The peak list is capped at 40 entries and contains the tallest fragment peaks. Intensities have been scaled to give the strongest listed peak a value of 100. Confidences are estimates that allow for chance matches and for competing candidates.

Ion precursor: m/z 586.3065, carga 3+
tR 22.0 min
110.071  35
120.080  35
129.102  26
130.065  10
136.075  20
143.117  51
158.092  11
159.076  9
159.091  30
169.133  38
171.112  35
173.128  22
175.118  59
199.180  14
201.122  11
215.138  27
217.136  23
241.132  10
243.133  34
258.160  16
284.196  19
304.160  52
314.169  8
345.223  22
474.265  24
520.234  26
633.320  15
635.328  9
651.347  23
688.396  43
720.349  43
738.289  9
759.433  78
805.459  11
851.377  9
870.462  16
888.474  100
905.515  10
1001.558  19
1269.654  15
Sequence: KFDFIVSSLSITDER - 45%; else KFDFLVSSLSITDER - 45%
The sequence fits with Ile and with Leu.
Annotation (best match): 120.080 [Imm-F]; 158.092 [y1-NH3]; 175.118 [y1]; 258.160 [b2-H2O]; 304.160 [y2]; 520.234 [y4]; 633.320 [y5]; 651.347 [b5]; 720.349 [y6]

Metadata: Digestion enzyme: trypsin. Acquired on Q Exactive HF with HCD.